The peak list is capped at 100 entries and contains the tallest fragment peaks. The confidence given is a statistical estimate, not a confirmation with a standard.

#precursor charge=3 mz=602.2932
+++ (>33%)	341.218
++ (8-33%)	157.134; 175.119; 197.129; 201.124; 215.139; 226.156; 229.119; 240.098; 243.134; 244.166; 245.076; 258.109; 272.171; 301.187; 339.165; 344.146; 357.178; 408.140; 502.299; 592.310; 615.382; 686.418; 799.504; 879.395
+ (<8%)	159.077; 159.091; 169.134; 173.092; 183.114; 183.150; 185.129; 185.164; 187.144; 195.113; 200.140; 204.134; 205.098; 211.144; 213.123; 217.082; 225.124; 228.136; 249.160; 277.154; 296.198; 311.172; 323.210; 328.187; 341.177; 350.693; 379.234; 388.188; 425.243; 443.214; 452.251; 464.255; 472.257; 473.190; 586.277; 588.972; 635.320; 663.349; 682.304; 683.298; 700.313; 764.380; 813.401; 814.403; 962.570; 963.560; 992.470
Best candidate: EQVIDDLIDEYMPPK [very high]
Error: -1.3 ppm; Matched intensity: 57%; Bonds covered: 9 of 14; Protein: Protein translocase subunit SecA 1 (secA1, Q5LWK0); Protein positions: 676-690; Species: Ruegeria pomeroyi; Precursor neutral mass: 1803.858 Da
Matched peaks:
341.218,y3
244.166,y2
339.165,b3-18
879.395,y7
240.098,b2-18
245.076,internal-DE
344.146,internal-IDD
258.109,b2
229.119,internal-ID
201.124,internal-ID-28
408.140,internal-DEY
357.178,b3
226.156,y2-18
682.304,b6-18
700.313,b6
635.320,y5
452.251,b4-18
443.214,internal-VIDD
217.082,internal-DE-28
472.257,y4
992.470,y8
323.210,y3-18
813.401,b7
683.298,b6-17
228.136,internal-QV
328.187,internal-VID
200.140,internal-QV-28
195.113,internal-PP
Likely co-fragmented peptide: ELYLALLVDR, 2+, precursor 602.85. Ions: y1 175.119, b2 243.134, y4 502.299, y5 615.382, y6 686.418, y7 799.504, y8 962.570

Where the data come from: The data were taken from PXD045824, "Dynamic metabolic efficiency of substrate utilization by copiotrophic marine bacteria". Organisms in this study: Alteromonas macleodii and Ruegeria pomeroyi DSS-3. Sample details: strain: DSS-3; material: cells; medium: acetate. The enzyme used for digestion was trypsin. Spectrometer: Orbitrap Fusion.